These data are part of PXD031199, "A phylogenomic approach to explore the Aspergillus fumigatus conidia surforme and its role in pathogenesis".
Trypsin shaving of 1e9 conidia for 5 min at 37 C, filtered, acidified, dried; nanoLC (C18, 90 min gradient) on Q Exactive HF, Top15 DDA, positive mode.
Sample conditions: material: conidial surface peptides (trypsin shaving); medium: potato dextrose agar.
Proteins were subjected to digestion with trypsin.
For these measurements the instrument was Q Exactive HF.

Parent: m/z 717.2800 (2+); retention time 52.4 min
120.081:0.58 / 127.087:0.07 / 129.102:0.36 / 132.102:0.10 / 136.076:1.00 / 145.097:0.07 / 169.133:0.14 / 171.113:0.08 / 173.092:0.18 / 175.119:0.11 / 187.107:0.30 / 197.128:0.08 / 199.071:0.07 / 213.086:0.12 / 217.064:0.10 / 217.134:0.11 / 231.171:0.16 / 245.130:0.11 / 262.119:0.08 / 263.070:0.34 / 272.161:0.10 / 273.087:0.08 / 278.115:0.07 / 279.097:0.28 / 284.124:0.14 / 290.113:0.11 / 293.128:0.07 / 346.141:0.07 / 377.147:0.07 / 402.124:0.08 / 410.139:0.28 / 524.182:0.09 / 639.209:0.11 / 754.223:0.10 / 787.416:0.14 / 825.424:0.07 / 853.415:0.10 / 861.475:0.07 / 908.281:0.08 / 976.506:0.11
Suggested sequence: M[Oxidation]DFNDDGNYDVL
Posterior probability: 0.99
Modified residues: oxidation on M1
Chemical formula: C60H84N14O25S
Intensity explained: 54%
Bond coverage: 6 of 11
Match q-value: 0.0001
From protein: SMP-30/Gluconolactonase/LRE-like region domain-containing protein (NFIA_095630, A1DAQ3)
Residues: 140-151
Neutral mass: 1432.545 Da
Order taken from the database: M1-D2, D6-D10
Peak assignments: immonium Y = 136.076; immonium F = 120.081; b_2+ = 263.070; b_3+ = 410.139; internal YD = 279.097; y_2+ = 231.171; b_5+ = 639.209; y_1+ = 132.102; b_4+ = 524.182; internal NDDG = 402.124; b_8-NH3+ = 908.281; internal FN = 262.119; b_2-CH4SO+ = 199.071; b_3-CH4SO+ = 346.141; internal NY = 278.115; internal DFN = 377.147